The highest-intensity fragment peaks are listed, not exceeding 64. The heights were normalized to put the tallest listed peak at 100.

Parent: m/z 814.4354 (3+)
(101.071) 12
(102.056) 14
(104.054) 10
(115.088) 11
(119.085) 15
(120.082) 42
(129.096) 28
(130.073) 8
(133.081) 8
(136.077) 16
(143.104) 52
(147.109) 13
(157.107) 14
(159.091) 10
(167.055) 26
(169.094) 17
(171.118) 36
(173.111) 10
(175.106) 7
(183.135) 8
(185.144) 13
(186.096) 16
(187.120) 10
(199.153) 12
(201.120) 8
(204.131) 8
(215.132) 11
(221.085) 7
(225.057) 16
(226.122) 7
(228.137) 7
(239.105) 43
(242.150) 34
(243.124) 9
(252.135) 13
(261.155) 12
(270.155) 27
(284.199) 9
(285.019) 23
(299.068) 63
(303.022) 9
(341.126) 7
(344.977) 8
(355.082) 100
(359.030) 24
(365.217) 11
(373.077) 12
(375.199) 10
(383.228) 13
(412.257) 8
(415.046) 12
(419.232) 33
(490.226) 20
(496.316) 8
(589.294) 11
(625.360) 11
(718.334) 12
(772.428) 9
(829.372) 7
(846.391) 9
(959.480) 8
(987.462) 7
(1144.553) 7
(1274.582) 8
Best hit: GIIPATILEFLEGQLQEVDNNK, 90%
Formula: C109H177N27O36
Calculated monoisotopic mass: 2440.2850 Da
Precursor error: -0.2 ppm
Intensity explained: 16%
Bonds covered: 9 of 21
Observed mass: 2440.284 Da
Order not shown by the fragments: G1-I3, P4-E12, G13-Q14, N21-K22
Assigned peaks:
m/z 101.07: imm. Q
m/z 102.06: imm. E
m/z 120.08: imm. F
m/z 261.16: y2
m/z 284.20: b3
m/z 375.20: y3
m/z 490.23: y4
m/z 589.29: y5
m/z 718.33: y6
m/z 829.37: y7-17
m/z 846.39: y7
m/z 959.48: y8
m/z 1144.55: y10

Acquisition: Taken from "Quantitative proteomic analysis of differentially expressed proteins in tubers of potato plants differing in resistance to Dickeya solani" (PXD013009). The sample analysed here came from Solanum tuberosum. Sample conditions: material: tuber tissue. The peptides result from digestion with trypsin. The instrument used was Q Exactive.